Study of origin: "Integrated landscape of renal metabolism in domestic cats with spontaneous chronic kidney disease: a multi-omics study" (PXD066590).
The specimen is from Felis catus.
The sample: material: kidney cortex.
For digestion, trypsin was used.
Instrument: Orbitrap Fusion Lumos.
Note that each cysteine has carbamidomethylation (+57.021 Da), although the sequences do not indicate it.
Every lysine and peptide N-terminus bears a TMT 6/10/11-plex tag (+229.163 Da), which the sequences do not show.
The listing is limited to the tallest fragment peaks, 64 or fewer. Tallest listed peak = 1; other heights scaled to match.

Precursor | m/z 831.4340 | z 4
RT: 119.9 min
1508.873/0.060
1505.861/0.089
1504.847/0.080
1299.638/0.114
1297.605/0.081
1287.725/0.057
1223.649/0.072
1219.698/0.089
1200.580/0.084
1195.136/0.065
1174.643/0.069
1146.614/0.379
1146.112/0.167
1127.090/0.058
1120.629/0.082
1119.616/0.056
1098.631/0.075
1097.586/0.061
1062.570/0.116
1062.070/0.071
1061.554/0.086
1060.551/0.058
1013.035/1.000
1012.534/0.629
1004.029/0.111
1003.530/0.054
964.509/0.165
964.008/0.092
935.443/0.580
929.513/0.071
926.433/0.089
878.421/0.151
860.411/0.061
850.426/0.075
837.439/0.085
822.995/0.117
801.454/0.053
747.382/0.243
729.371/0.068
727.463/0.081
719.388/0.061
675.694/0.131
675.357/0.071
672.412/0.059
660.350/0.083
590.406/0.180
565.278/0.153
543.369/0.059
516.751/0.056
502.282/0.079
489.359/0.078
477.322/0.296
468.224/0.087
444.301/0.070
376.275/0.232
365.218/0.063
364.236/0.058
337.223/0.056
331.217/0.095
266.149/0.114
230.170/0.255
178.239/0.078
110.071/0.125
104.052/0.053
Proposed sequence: SGQTGSMGPPAVPPSFRPEDELEHLTK - very high, 99%
Molecular formula: C140[13C]8H234N36[15N]2O46S | Calculated mass: 3321.7069 Da | Precursor mass error: -0.0 ppm | Matched intensity: 72% | Bonds covered: 15 of 26 | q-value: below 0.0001 | Precursor neutral mass: 3321.707 Da | Order taken from the database: S1-Q3, T4-G5, P14-D20, E21-E23
Assignments: 1013.04 y15^2 isotope | 1012.53 y15^2 | 935.44 b8 | 1146.61 y18^2 isotope | 477.32 y2 | 230.17 whole tag | 747.38 b6 | 376.28 y1 | 590.41 y3 | 1146.11 y18^2 | 964.51 y14^2 isotope | 878.42 b7 | 675.69 y15^3 isotope | 110.07 H immonium | 1062.57 y16^2 isotope | 266.15 internal PPA | 1004.03 y15-17^2 | 964.01 y14^2 | 1200.58 b11 | 660.35 b5 | 727.46 y4 | 502.28 b3 | 1098.63 y7 | 850.43 a7 | 1062.07 y16^2 | 675.36 y15^3 | 729.37 b6-18 | 365.22 internal PPAV | 860.41 b7-18 | 1097.59 y17^2 | 719.39 a6 | 364.24 y4^2 | 1003.53 y15-18^2 | 104.05 M immonium